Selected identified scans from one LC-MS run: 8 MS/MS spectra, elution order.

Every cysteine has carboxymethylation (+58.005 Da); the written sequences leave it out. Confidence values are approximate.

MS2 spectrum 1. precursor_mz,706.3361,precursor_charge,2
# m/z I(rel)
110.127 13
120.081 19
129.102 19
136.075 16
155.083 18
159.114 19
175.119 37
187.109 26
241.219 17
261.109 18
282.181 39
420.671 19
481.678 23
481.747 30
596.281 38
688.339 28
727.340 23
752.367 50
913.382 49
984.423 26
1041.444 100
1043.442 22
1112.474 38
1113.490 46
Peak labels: 175.119 y(1), 596.281 y(6), 752.367 y(8), 913.382 y(9), 984.423 y(10), 1041.444 y(11), 1112.474 y(12), 187.109 b(2), 282.181 b(3)-H2O, 159.114 a(2), 136.075 immonium Y
Assignment: VSLAGACGVGGYGSR - 0.99
Protein's organism: Homo sapiens; Residues whose order the peaks leave open: V1-S2, G8-V9, G10-S14

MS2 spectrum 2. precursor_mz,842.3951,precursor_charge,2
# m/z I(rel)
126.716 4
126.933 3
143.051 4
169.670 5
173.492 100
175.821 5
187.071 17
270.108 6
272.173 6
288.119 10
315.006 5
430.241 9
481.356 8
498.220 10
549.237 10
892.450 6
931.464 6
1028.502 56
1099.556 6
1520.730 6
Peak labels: 272.173 y(2), 430.241 y(4), 931.464 y(9), 1028.502 y(10), 1099.556 y(11), 498.220 b(5), 270.108 internal-PGD, 288.119 internal-GET
Assignment: (-17.03)-QVGETSAPGDTLDGTPR - 0.90
Protein's organism: Homo sapiens; Residues whose order the peaks leave open: Q1-T5, G9-D13, G14-T15, P16-R17

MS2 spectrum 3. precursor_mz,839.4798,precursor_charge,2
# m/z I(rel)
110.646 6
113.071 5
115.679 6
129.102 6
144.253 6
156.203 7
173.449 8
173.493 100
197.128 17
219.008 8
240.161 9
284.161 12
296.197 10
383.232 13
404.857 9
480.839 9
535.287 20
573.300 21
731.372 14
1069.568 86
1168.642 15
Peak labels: 573.300 y(5), 731.372 y(7), 1069.568 y(10), 535.287 y(10)++, 1168.642 y(11), 129.102 y(1)-H2O, 296.197 b(3)-H2O, 197.128 internal-PV, 284.161 internal-SPV, 383.232 internal-SPVV
Assignment: LLSPVVPQISAPQSNK - 0.90
Protein's organism: Homo sapiens; Residues whose order the peaks leave open: L1-V5, P7-I9, S10-A11, P12-K16

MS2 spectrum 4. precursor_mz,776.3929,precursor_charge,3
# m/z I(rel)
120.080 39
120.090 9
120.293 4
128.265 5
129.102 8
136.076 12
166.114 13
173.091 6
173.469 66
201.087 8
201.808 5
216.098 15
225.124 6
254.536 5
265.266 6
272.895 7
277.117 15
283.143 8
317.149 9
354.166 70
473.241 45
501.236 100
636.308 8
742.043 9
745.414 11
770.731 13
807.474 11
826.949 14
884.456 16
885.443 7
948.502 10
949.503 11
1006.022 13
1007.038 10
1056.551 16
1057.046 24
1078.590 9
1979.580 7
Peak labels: 166.114 y(2)++, 745.414 y(12)++, 826.949 y(13)++, 884.456 y(14)++, 948.502 y(15)++, 1006.022 y(16)++, 1056.551 y(17)++, 216.098 b(2), 317.149 b(3), 770.731 parent-NH3+++, 473.241 internal-QTDK, 136.076 immonium Y, 1057.046 y(17)++ M+1
Assignment: SQTDKDYYQLQAILEAERR - 0.90
Protein's organism: Homo sapiens; Residues whose order the peaks leave open: S1-Q2, Y8-E17

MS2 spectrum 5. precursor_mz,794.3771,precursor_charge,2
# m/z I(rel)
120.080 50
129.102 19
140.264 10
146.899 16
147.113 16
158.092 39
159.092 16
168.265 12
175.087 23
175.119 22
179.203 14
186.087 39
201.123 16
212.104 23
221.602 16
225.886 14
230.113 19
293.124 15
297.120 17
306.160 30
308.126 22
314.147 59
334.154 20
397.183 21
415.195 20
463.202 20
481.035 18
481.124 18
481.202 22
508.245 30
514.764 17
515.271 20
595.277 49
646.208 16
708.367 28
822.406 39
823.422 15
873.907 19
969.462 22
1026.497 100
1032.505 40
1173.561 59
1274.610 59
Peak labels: 147.113 y(1), 308.126 y(2), 508.245 y(4), 595.277 y(5), 708.367 y(6), 822.406 y(7), 969.462 y(8), 1026.497 y(9), 1173.561 y(10), 1274.610 y(11), 186.087 b(2), 314.147 b(3), 415.195 b(4), 129.102 y(1)-H2O, 297.120 b(3)-NH3, 397.183 b(4)-H2O, 158.092 a(2), 201.123 internal-LS, 212.104 internal-QT-H2O, 230.113 internal-QT, 120.080 immonium F
Assignment: NAQTFGFNLSSLCK - 0.99
Protein's organism: Homo sapiens; Residues whose order the peaks leave open: N1-A2, S11-L12

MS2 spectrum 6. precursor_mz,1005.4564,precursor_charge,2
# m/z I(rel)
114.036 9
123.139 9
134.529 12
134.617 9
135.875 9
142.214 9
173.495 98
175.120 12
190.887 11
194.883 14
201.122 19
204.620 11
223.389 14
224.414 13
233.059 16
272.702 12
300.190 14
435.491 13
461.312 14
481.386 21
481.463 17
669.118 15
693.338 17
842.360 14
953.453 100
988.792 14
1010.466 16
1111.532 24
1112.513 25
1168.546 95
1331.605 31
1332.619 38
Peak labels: 175.120 y(1), 693.338 y(6), 953.453 y(8), 1111.532 y(10), 1168.546 y(11), 1331.605 y(12), 201.122 b(2), 300.190 b(3), 842.360 b(7), 233.059 internal-AC, 1332.619 y(12) M+1
Assignment: LSVACFYGGTPYGGQFER - 0.90
Protein's organism: Homo sapiens; Residues whose order the peaks leave open: L1-S2, A4-F6, G9-T10, P11-Y12, G13-E17

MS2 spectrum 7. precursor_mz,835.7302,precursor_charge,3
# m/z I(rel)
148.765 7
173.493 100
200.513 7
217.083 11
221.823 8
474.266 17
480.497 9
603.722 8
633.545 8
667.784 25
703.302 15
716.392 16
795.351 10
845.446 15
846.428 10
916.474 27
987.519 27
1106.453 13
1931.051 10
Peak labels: 474.266 y(6), 716.392 y(8), 845.446 y(9), 916.474 y(10), 987.519 y(11), 217.083 b(2), 1106.453 b(10), 667.784 b(12)++, 703.302 b(13)++, 795.351 b(15)++
Assignment: SEDSTKDDIDLDALAAEIEGAGAAK - 0.90
Protein's organism: Homo sapiens; Residues whose order the peaks leave open: S1-E2, D3-D10, L11-D12, I18-E19, G20-K25

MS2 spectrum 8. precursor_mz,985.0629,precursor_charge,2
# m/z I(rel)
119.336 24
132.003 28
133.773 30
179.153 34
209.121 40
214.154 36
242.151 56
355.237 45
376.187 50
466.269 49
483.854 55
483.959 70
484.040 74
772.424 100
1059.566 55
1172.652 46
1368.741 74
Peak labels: 376.187 y(3), 772.424 y(7), 1059.566 y(10), 1172.652 y(11), 242.151 b(2), 355.237 b(3), 214.154 a(2)
Assignment: QIIISEIISSLPSIVNDK - 0.90
Protein's organism: Homo sapiens; Residues whose order the peaks leave open: Q1-I2, I4-I7, S9-L11, P12-V15, N16-K18

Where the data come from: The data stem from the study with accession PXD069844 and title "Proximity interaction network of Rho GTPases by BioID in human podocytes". Sample origin: Homo sapiens. Protease used: trypsin. The instrument in this experiment was Orbitrap Fusion.